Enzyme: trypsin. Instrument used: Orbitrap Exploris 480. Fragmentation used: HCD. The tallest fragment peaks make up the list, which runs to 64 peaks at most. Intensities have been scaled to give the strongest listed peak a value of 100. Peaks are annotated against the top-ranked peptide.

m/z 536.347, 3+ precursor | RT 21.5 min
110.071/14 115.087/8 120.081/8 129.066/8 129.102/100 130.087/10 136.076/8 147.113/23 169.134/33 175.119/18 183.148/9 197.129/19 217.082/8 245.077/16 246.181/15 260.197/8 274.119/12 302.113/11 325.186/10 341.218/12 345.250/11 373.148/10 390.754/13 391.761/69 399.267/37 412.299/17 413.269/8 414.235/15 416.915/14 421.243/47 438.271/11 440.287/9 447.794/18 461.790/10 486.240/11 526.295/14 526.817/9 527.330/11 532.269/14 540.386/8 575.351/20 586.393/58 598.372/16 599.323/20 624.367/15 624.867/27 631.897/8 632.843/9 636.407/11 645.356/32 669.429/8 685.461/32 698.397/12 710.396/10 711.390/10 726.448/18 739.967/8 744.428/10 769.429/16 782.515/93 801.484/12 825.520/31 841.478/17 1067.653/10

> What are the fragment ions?
y1 147.113, y2 246.181, y3 345.250, y6 586.393, y7 685.461, y8 782.515, y8^2+ 391.761, y11 1067.653, y12^2+ 598.372, y15^2+ 739.967, b5 540.386, b7 726.448, b8 825.520, b8^2+ 413.269, b9^2+ 461.790, b12^2+ 575.351, b13^2+ 631.897, y1-18 129.102, y1-17 130.087, internal PVGA 325.186, internal VGAI 341.218, internal VKGE 414.235, internal PVGAI 438.271

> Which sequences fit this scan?
KALVKGEVPVGAIVVK, probability 0.99

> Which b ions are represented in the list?
b5, b7, b8, b9, b12 and b13.

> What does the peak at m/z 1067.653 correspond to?
m/z 1067.653 represents y11, namely the last 11 residues (GEVPVGAIVVK), charge 1+.

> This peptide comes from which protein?
tRNA-specific adenosine deaminase (tadA, B2UR34), residues 26 to 41.

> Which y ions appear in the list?
y1, y2, y3, y6, y7, y8, y11, y12 and y15.